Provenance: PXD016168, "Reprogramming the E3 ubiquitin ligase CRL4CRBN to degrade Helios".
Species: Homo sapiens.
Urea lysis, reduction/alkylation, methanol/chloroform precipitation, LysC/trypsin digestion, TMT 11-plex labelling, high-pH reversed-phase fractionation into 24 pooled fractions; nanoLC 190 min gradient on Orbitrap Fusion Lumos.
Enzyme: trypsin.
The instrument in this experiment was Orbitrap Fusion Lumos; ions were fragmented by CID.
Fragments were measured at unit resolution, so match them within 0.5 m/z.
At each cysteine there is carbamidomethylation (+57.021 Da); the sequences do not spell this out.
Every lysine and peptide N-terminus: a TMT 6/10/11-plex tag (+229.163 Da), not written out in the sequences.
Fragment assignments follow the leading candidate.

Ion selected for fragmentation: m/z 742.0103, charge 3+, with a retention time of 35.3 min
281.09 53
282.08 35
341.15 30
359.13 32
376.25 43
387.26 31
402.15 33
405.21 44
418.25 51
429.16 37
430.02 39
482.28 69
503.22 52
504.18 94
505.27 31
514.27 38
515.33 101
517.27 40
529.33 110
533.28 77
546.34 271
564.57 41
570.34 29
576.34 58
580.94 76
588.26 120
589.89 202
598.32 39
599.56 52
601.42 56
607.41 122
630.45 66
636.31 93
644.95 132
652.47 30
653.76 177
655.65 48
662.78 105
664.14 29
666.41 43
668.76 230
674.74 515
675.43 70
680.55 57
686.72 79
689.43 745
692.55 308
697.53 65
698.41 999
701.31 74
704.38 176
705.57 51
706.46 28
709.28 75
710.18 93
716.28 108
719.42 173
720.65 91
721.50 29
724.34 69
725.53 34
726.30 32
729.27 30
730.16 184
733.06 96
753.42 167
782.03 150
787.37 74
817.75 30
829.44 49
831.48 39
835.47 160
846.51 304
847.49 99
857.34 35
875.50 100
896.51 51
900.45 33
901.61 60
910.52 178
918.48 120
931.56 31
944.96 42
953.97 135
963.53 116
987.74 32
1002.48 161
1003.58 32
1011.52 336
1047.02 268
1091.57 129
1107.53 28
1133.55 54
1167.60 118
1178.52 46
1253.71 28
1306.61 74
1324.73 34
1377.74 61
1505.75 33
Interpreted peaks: 387.26 (y4-H2O), 405.21 (y4), 515.33 (y5-H2O), 533.28 (y5), 546.34 (b7++), 576.34 (b3), 589.89 (b8++), 644.95 (b9-H2O++), 653.76 (b9++), 689.43 (b10++), 701.31 (y7-H2O), 704.38 (b4), 705.57 (b4 13C), 719.42 (y7), 753.42 (b11++), 782.03 (b12++), 829.44 (y8-H2O), 835.47 (b5), 846.51 (b13++), 900.45 (y9-H2O), 910.52 (b14++), 918.48 (y9), 953.97 (b15++), 963.53 (b6), 1002.48 (b16-H2O++), 1011.52 (b16++), 1047.02 (b17++), 1091.57 (b7), 1133.55 (y11), 1178.52 (b8), 1306.61 (b9), 1377.74 (b10), 1505.75 (b11)
Ranking:
* M[+15.9949]QAQMQQSQAQGEQSDAL - 98%
Modified residues: oxidation on M1 | Molecular formula: C85[13C]4H147N26[15N]O35S2 | Explained intensity: 46% | Cleavages seen: 15 of 17 | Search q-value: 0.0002 | Protein: Septin-1 (SEPTIN1, Q8WYJ6) | Taxon: Homo sapiens